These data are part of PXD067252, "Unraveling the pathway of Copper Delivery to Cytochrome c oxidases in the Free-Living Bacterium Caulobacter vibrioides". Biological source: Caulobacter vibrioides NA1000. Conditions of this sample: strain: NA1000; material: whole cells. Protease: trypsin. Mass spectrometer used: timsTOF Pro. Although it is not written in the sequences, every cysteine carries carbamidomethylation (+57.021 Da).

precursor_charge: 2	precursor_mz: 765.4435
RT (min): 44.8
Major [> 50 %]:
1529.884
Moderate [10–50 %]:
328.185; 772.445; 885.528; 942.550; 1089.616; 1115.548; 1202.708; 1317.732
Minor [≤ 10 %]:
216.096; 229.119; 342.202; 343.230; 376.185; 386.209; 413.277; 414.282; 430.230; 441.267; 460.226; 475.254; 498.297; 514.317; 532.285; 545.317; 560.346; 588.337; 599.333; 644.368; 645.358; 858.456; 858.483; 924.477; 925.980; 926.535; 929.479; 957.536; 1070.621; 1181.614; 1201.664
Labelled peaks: 343.230 [y3]; 772.445 [y6]; 885.528 [y7]; 942.550 [y8]; 1089.616 [y9]; 545.317 [y9(2+)]; 1202.708 [y10]; 1317.732 [y11]; 328.185 [b3]; 441.267 [b4]; 588.337 [b5]; 645.358 [b6]; 413.277 [a4]; 560.346 [a5]; 1529.884 [prec]; 229.119 [internal LD]; 342.202 [internal LDL]; 376.185 [internal DLF]
Shortlist:
* VLDLFGLSWRPVK (confidence 0.99)
Molecular formula: C74H116N18O17
Mass error: -2.7 ppm
Matched intensity: 77%
Bond coverage: 7 of 12
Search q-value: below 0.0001
Protein: Flavin prenyltransferase UbiX (ubiX, A0A0H3CD02)
Residues: 178-190
Taxon: Caulobacter vibrioides
Observed mass: 1528.872 Da
Order not fixed by the main ion series: V1-L2, S8-R10, P11-K13
Likely co-fragmented peptide: LSQMLVDVLAEGVR, 2+, precursor 765.42. Ions: 644.368 [y6]; 957.536 [y9]; 1070.621 [y10]; 1201.664 [y11]